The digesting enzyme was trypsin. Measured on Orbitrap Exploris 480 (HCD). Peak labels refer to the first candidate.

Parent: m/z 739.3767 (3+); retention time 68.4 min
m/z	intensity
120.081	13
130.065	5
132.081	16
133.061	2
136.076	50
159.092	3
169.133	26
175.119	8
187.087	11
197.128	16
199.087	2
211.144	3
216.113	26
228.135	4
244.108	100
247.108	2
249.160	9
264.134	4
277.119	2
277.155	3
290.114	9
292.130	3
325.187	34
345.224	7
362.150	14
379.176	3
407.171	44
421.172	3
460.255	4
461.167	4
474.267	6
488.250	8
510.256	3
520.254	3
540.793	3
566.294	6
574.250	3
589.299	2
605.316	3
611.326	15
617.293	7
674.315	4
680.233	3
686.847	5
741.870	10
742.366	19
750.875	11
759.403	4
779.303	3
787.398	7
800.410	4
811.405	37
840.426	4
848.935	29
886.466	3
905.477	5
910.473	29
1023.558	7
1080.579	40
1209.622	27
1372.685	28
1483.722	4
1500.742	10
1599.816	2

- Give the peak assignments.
  175.119 [y1 +R] | 345.224 [y3 +AV] | 474.267 [y4 +E] | 611.326 [y5 +H] | 811.405 [y7 +AE] | 910.473 [y8 +V] | 1023.558 [y9 +L] | 1080.579 [y10 +G] | 540.793 [y10^2+] | 1209.622 [y11 +E] | 605.316 [y11^2+] | 1372.685 [y12 +Y] | 686.847 [y12^2+] | 1500.742 [y13 +Q] | 750.875 [y13^2+] | 1599.816 [y14 +V] | 800.410 [y14^2+] | 848.935 [y15^2+ +P] | 905.477 [y16^2+ +L] | 244.108 [b2 +GW] | 407.171 [b3 +Y] | 520.254 [b4 +L] | 1483.722 [y13-NH3] | 741.870 [y13-H2O^2+] | 742.366 [y13-NH3^2+] | 840.426 [y15-NH3^2+] | 216.113 [a2] | 379.176 [a3] | 169.133 [int(PV-CO)] | 197.128 [int(PV)] | 211.144 [int(LP)] | 228.135 [int(VQ)] | 249.160 [int(YL-CO)] | 264.134 [int(QY-CO)] | 277.155 [int(YL)] | 292.130 [int(QY)] | 325.187 [int(PVQ)] | 421.172 [int(QYE)] | 488.250 [int(PVQY)] | 617.293 [int(PVQYE)] | 674.315 [int(PVQYEG)] | 136.076 [Imm-Y] | 159.092 [Imm-W]

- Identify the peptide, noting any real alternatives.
  GWYLPVQYEGLVAEHEAVR (0.99)

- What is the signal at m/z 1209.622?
  The peak at m/z 1209.622 is y11: the last 11 residues (EGLVAEHEAVR), charge 1+.

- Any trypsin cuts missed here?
  The peptide contains none.